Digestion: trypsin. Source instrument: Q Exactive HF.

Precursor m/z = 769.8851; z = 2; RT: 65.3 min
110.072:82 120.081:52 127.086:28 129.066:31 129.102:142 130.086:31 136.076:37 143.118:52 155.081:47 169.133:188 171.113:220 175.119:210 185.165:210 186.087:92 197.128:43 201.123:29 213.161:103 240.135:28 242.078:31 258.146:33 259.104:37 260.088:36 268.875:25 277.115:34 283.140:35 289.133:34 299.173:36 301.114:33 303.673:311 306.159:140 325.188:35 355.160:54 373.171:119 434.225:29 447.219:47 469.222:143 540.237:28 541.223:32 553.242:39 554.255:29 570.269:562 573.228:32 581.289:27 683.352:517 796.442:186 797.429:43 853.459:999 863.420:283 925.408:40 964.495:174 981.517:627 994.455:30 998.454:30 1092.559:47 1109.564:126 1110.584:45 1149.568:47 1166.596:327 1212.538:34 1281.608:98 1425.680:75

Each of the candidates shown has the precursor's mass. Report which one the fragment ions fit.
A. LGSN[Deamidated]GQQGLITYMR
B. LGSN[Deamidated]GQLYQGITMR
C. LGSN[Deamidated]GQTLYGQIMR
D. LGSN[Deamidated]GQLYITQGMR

Answer: A

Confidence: almost certain
Ions assigned: y1 (175.12) | y2 (306.16) | y3 (469.22) | y4 (570.27) | y5 (683.35) | y6 (796.44) | y7 (853.46) | y8 (981.52) | y10 (1166.60) | y13 (1425.68) | b2 (171.11) | b3 (258.15) | b4 (373.17) | y2-NH3 (289.13) | y4-NH3 (553.24) | y8-NH3 (964.50) | y9-NH3 (1092.56) | y10-NH3 (1149.57) | b3-H2O (240.14) | b4-H2O (355.16) | b6-H2O (540.24) | b6-NH3 (541.22) | a2 (143.12) | internal-GQ (186.09) | internal-GSN[Deamidated]-H2O (242.08) | internal-GSN[Deamidated] (260.09) | internal-QGL (299.17) | internal-N[Deamidated]GQ (301.11) | imm. Y (136.08)